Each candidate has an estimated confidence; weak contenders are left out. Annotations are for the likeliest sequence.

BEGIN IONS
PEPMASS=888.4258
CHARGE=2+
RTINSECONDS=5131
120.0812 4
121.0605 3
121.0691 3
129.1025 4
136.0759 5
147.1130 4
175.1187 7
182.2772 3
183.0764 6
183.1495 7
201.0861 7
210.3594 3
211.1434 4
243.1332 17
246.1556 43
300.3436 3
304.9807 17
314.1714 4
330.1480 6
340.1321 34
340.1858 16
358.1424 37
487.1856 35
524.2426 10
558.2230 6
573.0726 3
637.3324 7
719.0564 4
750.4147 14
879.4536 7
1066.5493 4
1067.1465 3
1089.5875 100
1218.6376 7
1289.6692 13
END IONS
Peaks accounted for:
- 175.1187: y1 +R
- 246.1556: y2 +A
- 524.2426: y4 +YD
- 637.3324: y5 +I
- 750.4147: y6 +I
- 879.4536: y7 +E
- 1089.5875: y9 +PL
- 1218.6376: y10 +E
- 1289.6692: y11 +A
- 358.1424: b3 +C[Pyro-carbamidomethyl]TI
- 487.1856: b4 +E
- 558.2230: b5 +A
- 340.1321: b3-H2O
- 330.1480: a3
- 183.0764: internal EA-H2O
- 183.1495: internal PL-CO
- 201.0861: internal EA
- 211.1434: internal PL
- 243.1332: internal IE
- 314.1714: internal IEA
- 340.1858: internal EPL
- 136.0759: Imm-Y
Leading candidate: C[Pyro-carbamidomethyl]TIEAEPLEIIYDAR - 70%
Neutral mass: 1774.837 Da

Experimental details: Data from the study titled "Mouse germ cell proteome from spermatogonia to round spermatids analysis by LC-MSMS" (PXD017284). Taxon: Mus musculus. Protease used: trypsin. Fragment spectra were generated by HCD and measured on Q Exactive HF.